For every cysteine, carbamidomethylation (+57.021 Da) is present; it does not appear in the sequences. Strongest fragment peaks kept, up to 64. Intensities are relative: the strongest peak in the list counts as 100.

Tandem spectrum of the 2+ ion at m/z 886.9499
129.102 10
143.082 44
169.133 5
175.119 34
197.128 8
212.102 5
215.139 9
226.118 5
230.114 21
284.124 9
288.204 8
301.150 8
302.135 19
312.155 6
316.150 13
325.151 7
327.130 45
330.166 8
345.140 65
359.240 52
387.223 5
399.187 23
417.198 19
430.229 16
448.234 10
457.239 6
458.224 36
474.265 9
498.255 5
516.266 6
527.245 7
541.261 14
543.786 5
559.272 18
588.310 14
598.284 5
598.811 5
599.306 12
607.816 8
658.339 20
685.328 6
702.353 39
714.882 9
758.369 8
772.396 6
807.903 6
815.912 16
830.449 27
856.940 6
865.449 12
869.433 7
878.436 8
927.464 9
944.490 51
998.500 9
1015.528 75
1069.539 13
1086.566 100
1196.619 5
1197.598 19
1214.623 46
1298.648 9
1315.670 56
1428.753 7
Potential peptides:
#1 (+43.01)-VSDLTQAANKNNDALR	0.99
PTMs: carbamylation on the N-terminus | Formula: C71H121N25O28 | Precursor mass error: +2.2 ppm | Intensity explained: 87% | Protein: Desmin (DES, P17661) | Position in protein: 300-315 | Observed mass: 1771.885 Da | Residues whose order the peaks leave open: none
Peak assignments:
129.102 10 unknown
143.082 44 b1
169.133 5 unknown
175.119 34 y1
197.128 8 int LT-H2O
212.102 5 b2-H2O
215.139 9 int LT
226.118 5 unknown
230.114 21 b2
284.124 9 unknown
288.204 8 y2
301.150 8 int TQA
302.135 19 unknown
312.155 6 int DLT-H2O
316.150 13 int SDL
325.151 7 unknown
327.130 45 b3-H2O
330.166 8 int DLT
345.140 65 b3
359.240 52 y3
387.223 5 unknown
399.187 23 unknown
417.198 19 int SDLT
430.229 16 a4
448.234 10 unknown
457.239 6 y4-NH3
458.224 36 b4
474.265 9 y4
498.255 5 unknown
516.266 6 unknown
527.245 7 unknown
541.261 14 b5-H2O
543.786 5 y10^2
559.272 18 b5
588.310 14 y5
598.284 5 unknown
598.811 5 y11-H2O^2
599.306 12 y11-NH3^2
607.816 8 y11^2
658.339 20 y12^2
685.328 6 y6-NH3
702.353 39 y6
714.882 9 y13^2
758.369 8 b7
772.396 6 y14^2
807.903 6 unknown
815.912 16 y15^2
830.449 27 y7
856.940 6 unknown
865.449 12 unknown
869.433 7 unknown
878.436 8 p-NH3^2
927.464 9 y8-NH3
944.490 51 y8
998.500 9 y9-NH3
1015.528 75 y9
1069.539 13 y10-NH3
1086.566 100 y10
1196.619 5 y11-H2O
1197.598 19 y11-NH3
1214.623 46 y11
1298.648 9 y12-NH3
1315.670 56 y12
1428.753 7 y13

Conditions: Biological source: Homo sapiens. Sample conditions: clinical group: histologically normal; time: fetal; material: ovary; extract: basic reversed-phase peptide fractionation; method: basic reversed-phase fractionation, LTQ Orbitrap Elite; fraction: 03. Peptides were produced with trypsin as the protease. Spectra were acquired by HCD fragmentation.